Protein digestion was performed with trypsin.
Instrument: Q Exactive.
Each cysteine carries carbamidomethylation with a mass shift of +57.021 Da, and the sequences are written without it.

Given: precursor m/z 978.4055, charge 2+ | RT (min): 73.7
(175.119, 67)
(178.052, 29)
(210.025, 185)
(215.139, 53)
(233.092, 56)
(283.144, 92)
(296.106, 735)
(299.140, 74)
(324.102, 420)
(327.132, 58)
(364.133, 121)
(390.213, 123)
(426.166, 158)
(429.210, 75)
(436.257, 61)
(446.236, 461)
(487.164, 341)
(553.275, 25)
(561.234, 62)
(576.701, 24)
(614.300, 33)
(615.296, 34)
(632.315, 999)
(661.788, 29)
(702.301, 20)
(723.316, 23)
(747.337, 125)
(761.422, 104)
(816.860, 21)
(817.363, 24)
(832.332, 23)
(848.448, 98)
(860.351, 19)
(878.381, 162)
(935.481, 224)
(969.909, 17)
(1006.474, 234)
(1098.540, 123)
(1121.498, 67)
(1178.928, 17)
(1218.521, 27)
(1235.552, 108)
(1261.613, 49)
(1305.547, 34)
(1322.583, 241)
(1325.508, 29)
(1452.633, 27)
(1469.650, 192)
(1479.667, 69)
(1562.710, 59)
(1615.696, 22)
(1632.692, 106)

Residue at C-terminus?
Arginine [R].

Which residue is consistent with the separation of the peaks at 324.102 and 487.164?
Delta = 163.062; match: tyrosine (Y) (residue mass 163.063).

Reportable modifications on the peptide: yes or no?
No, none to report.

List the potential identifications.
- CYYFSNDKMDWPSSR (confidence 0.99)

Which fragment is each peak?
  175.119 y1
  446.236 y4
  632.315 y5
  747.337 y6
  878.381 y7
  1006.474 y8
  1121.498 y9
  1235.552 y10
  1322.583 y11
  661.788 y11^2+
  1469.650 y12
  816.860 y13^2+
  324.102 b2
  487.164 b3
  429.210 y4-NH3
  614.300 y5-H2O
  615.296 y5-NH3
  1218.521 y10-NH3
  1305.547 y11-NH3
  1452.633 y12-NH3
  1615.696 y13-NH3
  296.106 a2
  299.140 int YY-CO
  327.132 int YY
  561.234 int YYFS
  817.363 y13^2+ iso1

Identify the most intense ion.
m/z 632.315 is identified as y5, representing the last 5 residues (WPSSR), charge 1+.

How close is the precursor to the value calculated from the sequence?
The error is -0.7 ppm, given a calculated m/z of 978.4062.

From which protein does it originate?
C type lectin receptor B isoform X1 (LOC100136447, A0ABM3ERE1), residues 126 to 140 (shared; other genes: 1).

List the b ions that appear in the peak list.
b2 and b3.